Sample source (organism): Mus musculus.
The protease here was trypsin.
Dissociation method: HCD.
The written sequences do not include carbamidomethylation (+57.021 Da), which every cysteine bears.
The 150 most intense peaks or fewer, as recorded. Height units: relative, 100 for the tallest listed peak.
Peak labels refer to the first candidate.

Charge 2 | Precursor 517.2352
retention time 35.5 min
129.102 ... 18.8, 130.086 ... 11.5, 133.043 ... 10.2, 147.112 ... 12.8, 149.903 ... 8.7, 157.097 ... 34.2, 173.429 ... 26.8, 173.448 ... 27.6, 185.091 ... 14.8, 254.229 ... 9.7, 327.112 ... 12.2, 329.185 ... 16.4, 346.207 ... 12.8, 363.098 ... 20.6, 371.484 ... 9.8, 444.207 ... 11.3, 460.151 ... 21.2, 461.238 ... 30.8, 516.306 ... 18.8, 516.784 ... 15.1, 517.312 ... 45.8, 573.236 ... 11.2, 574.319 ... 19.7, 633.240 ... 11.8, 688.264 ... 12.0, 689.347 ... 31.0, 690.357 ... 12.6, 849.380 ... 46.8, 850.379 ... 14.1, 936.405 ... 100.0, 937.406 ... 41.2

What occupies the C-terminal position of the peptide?
It is lysine (K).

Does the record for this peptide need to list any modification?
No.

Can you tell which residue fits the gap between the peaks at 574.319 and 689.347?
The residue mass of aspartate (D) is 115.027, which matches the gap of 115.028.

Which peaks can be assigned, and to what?
* 129.102 = y1-H2O
* 130.086 = y1-NH3
* 133.043 = C(cam) immonium
* 147.112 = y1
* 157.097 = a2
* 185.091 = b2
* 327.112 = b3-H2O
* 329.185 = y3-NH3
* 346.207 = y3
* 363.098 = int. SCD
* 444.207 = y4-NH3
* 460.151 = b4
* 461.238 = y4
* 573.236 = b5
* 574.319 = y5
* 688.264 = b6
* 689.347 = y6
* 849.380 = y7
* 850.379 = y7 iso1
* 936.405 = y8
* 937.406 = y8 iso1

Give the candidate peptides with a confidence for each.
PSCDIDQAK
How sure: confident, 99%
Runners-up: -

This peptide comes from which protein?
GI:13385330 (1700010I14Rik, Q7TPG0), residues 320 to 328.

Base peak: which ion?
m/z 936.405: y8, the last 8 residues (SCDIDQAK), charge 1+.